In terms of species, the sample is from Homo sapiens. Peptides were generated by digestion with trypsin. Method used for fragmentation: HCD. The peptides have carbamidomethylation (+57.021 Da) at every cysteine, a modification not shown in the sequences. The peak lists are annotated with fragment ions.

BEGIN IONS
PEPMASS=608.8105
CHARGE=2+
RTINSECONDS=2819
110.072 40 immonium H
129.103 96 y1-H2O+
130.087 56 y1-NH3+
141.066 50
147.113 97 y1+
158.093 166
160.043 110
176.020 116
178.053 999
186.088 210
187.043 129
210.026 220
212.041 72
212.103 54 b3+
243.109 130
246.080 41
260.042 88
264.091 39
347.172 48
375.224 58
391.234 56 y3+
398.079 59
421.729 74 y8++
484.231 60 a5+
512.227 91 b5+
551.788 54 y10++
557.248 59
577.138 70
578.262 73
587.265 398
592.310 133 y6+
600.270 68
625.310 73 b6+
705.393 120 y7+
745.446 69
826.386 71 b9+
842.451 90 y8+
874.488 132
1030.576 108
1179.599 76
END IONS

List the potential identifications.
1. GGPYHIGGSPFK	very high, 99%

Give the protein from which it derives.
Filamin-A (FLNA, P21333), residues 2502 to 2513.

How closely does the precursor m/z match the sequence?
Calculated m/z: 608.8091; error: +2.3 ppm.